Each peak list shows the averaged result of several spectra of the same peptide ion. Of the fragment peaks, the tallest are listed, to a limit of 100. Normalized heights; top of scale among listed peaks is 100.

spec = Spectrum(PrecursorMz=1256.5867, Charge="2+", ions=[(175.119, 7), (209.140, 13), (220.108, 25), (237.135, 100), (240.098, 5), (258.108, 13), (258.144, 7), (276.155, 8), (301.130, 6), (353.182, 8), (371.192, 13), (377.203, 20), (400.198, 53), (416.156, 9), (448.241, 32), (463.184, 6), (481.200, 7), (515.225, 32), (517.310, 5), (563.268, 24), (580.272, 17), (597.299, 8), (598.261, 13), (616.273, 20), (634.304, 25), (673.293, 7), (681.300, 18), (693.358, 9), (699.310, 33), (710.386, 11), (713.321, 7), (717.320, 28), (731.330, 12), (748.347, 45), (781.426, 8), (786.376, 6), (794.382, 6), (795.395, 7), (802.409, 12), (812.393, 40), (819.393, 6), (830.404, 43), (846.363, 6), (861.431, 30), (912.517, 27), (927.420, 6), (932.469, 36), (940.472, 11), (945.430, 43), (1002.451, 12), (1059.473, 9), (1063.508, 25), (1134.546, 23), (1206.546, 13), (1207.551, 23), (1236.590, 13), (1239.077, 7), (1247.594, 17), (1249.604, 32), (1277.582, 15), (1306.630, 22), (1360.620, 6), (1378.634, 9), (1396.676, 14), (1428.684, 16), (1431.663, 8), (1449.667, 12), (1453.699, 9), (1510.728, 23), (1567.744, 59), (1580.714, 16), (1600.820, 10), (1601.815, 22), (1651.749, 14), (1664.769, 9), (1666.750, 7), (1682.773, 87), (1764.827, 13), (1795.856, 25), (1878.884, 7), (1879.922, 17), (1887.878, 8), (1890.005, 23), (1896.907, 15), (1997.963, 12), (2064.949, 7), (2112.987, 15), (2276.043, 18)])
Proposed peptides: {"VHYDTTLN(deam)GGFATAMALNADATEK": 0.99}
Chemical formula: C108H166N28O39S
Cleavages seen: 21 of 23
From protein: Carbamoyl phosphate synthase large chain (carB, P00968)
Fragment assignments: 276.155 -> y(2)+, 377.203 -> y(3)+, 448.241 -> y(4)+, 563.268 -> y(5)+, 634.304 -> y(6)+, 748.347 -> y(7)+, 861.431 -> y(8)+, 932.469 -> y(9)+, 1063.508 -> y(10)+, 1134.546 -> y(11)+, 1306.630 -> y(13)+, 1453.699 -> y(14)+, 1510.728 -> y(15)+, 1567.744 -> y(16)+, 1682.773 -> y(17)+, 1795.856 -> y(18)+, 1896.907 -> y(19)+, 1997.963 -> y(20)+, 2112.987 -> y(21)+, 2276.043 -> y(22)+, 237.135 -> b(2)+, 400.198 -> b(3)+, 515.225 -> b(4)+, 616.273 -> b(5)+, 717.320 -> b(6)+, 830.404 -> b(7)+, 945.430 -> b(8)+, 1002.451 -> b(9)+, 1059.473 -> b(10)+, 1206.546 -> b(11)+, 1277.582 -> b(12)+, 1378.634 -> b(13)+, 1449.667 -> b(14)+, 1580.714 -> b(15)+, 1651.749 -> b(16)+, 1764.827 -> b(17)+, 1878.884 -> b(18)+, 2064.949 -> b(20)+, 258.144 -> y(2)-H2O+, 1664.769 -> y(17)-H2O+, 598.261 -> b(5)-H2O+, 699.310 -> b(6)-H2O+, 812.393 -> b(7)-H2O+, 927.420 -> b(8)-H2O+, 1360.620 -> b(13)-H2O+, 681.300 -> b(13)-NH3++, 1431.663 -> b(14)-H2O+, 209.140 -> a(2)+, 802.409 -> a(7)+, 258.108 -> int ADA, 301.130 -> int HY, 416.156 -> int HYD, 481.200 -> int YDTT

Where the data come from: The sample derives from Escherichia coli. MS/MS fragmentation: HCD.